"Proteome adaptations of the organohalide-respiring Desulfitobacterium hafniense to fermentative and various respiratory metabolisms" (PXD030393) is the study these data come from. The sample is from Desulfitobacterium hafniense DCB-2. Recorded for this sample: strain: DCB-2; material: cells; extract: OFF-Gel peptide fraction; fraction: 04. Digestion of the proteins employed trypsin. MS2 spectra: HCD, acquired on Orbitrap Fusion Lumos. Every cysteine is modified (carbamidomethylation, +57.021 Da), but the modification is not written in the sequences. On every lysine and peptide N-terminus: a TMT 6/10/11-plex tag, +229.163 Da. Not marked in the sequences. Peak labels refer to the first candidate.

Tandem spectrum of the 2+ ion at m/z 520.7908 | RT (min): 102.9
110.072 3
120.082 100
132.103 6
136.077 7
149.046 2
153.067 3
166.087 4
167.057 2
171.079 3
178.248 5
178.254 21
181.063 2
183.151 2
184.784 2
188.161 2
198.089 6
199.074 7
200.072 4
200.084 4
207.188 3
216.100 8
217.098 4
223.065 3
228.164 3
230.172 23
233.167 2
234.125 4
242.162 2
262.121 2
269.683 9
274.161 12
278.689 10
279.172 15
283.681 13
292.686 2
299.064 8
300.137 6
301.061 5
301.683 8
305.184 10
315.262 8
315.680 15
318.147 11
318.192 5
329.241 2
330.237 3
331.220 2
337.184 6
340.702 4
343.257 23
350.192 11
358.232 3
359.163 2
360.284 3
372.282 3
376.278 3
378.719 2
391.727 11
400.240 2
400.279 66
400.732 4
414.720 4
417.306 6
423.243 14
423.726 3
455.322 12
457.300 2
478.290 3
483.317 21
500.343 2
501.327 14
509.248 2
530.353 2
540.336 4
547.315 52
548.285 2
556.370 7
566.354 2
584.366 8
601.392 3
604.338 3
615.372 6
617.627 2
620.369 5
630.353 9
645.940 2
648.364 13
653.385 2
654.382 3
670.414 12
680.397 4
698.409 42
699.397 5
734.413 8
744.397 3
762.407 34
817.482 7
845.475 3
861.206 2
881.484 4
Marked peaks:
132.103,y1
279.172,y2
343.257,b1
400.279,b2
547.315,b3
648.364,b4
762.407,b5
483.317,b3-64
584.366,b4-64
630.353,b4-18
698.409,b5-64
744.397,b5-18
845.475,b6-64
315.262,a1
372.282,a2
620.369,a4
734.413,a5
120.082,immonium F
230.172,whole tag
Potential peptides:
1. LGM(ox)TNFL [confident]
Elemental formula: C44[13C]4H78N9[15N]O13S
Calculated mass: 1039.5575 Da
Error: +9.2 ppm
Intensity explained: 52%
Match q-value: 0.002
Protein match: Sulfite reductase, dissimilatory-type alpha subunit (Dhaf_0252, B8G0Q1)
Position in protein: 361-367
Protein's organism: Desulfitobacterium hafniense
Termini: one end was not made by the enzyme
Residues the ladder does not order: none